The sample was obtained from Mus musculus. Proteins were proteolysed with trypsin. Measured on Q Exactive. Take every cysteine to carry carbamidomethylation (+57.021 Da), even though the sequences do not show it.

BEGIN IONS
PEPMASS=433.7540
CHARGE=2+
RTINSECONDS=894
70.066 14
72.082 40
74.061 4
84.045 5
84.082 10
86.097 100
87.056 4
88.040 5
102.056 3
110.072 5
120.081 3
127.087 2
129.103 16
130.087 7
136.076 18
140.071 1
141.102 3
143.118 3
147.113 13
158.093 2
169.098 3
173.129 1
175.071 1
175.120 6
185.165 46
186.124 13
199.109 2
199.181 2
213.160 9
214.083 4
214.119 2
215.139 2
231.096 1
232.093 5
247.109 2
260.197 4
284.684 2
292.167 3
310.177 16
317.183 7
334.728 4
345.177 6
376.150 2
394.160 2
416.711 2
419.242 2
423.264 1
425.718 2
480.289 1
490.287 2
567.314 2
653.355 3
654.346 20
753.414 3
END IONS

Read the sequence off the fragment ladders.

Precursor record: m/z 433.7540 | charge 2+ | neutral mass 865.493 Da.

Reading the y ions from the C-terminus, with water plus a proton (19.018) as the start:
y1 147.113: +128.095 = K
y2 310.177: +163.064 = Y
y3 423.264: +113.087 = L/I
y5 567.314: +144.050 = tentatively G + S, order unknown
y6 654.346: +87.032 = S
y7 753.414: +99.068 = V
Going from the last y ion to the whole peptide (MH+): 113.09 = L/I

The steps fix LVS{144.050}LYK, where a mass stands for residues that they leave open. L = Leu or Ile.

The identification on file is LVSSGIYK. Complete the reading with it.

SG weighs 144.053, for the gap of 144.050.
Peptide mass: 865.491 Da (calculated).

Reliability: 99%
Peak assignments: 72.082 [imm(V)] | 84.082 [imm(K-17)] | 86.097 [imm(L/I)] | 129.103 [y1-18] | 130.087 [y1-17] | 136.076 [imm(Y)] | 147.113 [y1] | 175.071 [internal SS] | 185.165 [a2] | 213.160 [b2] | 214.083 [internal SSG-18] | 232.093 [internal SSG] | 292.167 [y2-18] | 310.177 [y2] | 345.177 [internal SSGI] | 423.264 [y3] | 567.314 [y5] | 654.346 [y6] | 753.414 [y7]